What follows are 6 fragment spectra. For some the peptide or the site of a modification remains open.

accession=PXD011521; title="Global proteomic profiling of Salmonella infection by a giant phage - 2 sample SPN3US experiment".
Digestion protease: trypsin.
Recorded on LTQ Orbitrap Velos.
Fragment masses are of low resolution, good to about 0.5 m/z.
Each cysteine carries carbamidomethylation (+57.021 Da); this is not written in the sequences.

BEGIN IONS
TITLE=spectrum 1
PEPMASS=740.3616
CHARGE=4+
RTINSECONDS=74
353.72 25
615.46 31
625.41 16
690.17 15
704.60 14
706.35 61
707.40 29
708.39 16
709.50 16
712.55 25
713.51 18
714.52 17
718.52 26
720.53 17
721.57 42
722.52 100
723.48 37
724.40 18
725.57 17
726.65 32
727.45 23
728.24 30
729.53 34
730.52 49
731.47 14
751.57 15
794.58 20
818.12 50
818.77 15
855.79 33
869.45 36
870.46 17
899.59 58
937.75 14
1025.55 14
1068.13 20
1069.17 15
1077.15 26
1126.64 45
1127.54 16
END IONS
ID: FNMLASTGHGAGGLLLTGHTDTVPFDDGR via the M+1 peak
How sure: 90%
Close rivals: none
Labelled peaks:
353.72 → y6++
706.35 → y6
707.40 → y6 isotope
709.50 → y13++
718.52 → b22+++
751.57 → b23+++
818.12 → y25+++
855.79 → y26+++
899.59 → y27+++
937.75 → y28+++
1077.15 → b22++
1126.64 → b23++

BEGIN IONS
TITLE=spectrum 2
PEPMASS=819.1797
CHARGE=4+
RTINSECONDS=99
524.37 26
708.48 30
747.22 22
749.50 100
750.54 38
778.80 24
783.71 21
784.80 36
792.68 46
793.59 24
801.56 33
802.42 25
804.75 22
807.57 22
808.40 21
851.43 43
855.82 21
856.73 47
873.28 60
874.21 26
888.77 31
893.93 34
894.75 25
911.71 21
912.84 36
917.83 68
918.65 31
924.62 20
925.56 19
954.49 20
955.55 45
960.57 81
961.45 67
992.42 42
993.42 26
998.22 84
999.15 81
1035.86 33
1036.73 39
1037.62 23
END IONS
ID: APILEALNDLGYEKPSPIQAECIPHLLGGR via the M+2 peak
How sure: 45%
Close rivals: APILEALNDLGYEKPSPIQ[Deamidated]AECIPHLLGGR via the M+1 peak (prob. 5%); APILEALN[Deamidated]DLGYEKPSPIQAECIPHLLGGR via the M+1 peak (prob. 5%)
The extra dalton could be deamidation or an isotope peak.
Labelled peaks for the leading candidate:
524.37 → b5
708.48 → b7
749.50 → y7
750.54 → y7 isotope
855.82 → y23+++
856.73 → b16++
873.28 → y16++

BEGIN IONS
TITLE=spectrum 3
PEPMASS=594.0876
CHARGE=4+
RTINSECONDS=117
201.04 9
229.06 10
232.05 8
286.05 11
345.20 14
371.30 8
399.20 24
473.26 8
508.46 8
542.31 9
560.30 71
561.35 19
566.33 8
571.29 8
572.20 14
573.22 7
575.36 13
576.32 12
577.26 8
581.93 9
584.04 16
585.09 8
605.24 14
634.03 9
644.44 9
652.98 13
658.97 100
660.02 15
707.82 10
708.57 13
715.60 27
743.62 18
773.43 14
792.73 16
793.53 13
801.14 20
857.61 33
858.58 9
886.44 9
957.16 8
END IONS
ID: DIGLPGIADAHIVLTNLVSQIGR via the M+1 peak
How sure: 90%
Close rivals: none
Labelled peaks:
201.04 → a2
229.06 → b2
232.05 → y2
286.05 → b3
345.20 → y3
371.30 → a4
399.20 → b4
473.26 → y4
542.31 → y5-H2O
560.30 → y5
561.35 → y5 isotope
658.97 → y19+++
715.60 → y21+++
801.14 → b16++
857.61 → b17++
886.44 → y8

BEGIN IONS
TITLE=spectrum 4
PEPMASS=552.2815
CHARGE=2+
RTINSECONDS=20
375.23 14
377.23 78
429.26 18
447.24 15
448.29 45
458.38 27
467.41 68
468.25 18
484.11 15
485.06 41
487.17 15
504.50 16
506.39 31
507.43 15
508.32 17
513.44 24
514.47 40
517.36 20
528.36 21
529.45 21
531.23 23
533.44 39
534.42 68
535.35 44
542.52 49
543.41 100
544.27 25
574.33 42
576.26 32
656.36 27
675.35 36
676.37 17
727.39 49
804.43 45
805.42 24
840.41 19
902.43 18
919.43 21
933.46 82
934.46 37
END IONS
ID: AVQ[Deamidated]EQVATEK
How sure: 95%
Close rivals: none
Error: -2.0 ppm
Labelled peaks:
377.23 → y3
429.26 → b4
448.29 → y4
467.41 → y8++
543.41 → precursor-H2O++
656.36 → b6
675.35 → y6
676.37 → y6 isotope
727.39 → b7
804.43 → y7
805.42 → y7 isotope
933.46 → y8
934.46 → y8 isotope

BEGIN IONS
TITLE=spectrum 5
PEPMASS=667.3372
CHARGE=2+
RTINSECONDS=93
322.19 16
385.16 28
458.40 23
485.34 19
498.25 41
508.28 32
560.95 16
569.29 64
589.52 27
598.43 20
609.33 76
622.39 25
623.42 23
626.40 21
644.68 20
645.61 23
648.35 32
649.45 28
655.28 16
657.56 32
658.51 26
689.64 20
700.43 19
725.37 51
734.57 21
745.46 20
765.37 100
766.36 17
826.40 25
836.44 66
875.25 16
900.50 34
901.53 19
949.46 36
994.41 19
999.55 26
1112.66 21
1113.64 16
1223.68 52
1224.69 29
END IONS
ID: [Delta:H(2)C(2)]-DGWLAGVTWFR
How sure: 90%
Close rivals: none
Error: -1.2 ppm
Labelled peaks:
322.19 → y2
385.16 → b3
498.25 → b4
508.28 → y3
569.29 → b5
609.33 → y4
626.40 → b6
725.37 → b7
765.37 → y6
766.36 → y6 isotope
826.40 → b8
836.44 → y7
949.46 → y8
994.41 → b9-H2O

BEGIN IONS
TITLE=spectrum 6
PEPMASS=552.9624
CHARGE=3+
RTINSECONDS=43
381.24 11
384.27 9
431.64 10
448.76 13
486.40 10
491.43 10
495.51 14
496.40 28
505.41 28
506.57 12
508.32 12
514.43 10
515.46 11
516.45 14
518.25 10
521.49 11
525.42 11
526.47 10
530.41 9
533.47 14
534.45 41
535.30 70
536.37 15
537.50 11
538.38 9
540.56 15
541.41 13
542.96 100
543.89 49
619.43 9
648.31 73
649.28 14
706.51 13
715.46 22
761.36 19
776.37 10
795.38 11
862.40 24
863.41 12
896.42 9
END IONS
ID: VKPN[Deamidated]QQVTIIDSEGK
How sure: 30%
Close rivals: VKPNQQ[Deamidated]VTIIDSEGK (prob. 30%); VKPNQ[Deamidated]QVTIIDSEGK (prob. 30%)
The peaks do not settle the modification site.
Labelled peaks for the leading candidate:
381.24 → y7++
431.64 → y8++
448.76 → b8++
505.41 → b9++
535.30 → y5
536.37 → y5 isotope
619.43 → b11++
648.31 → y6
649.28 → y6 isotope
715.46 → y13++
761.36 → y7
795.38 → b7
862.40 → y8
863.41 → y8 isotope
896.42 → b8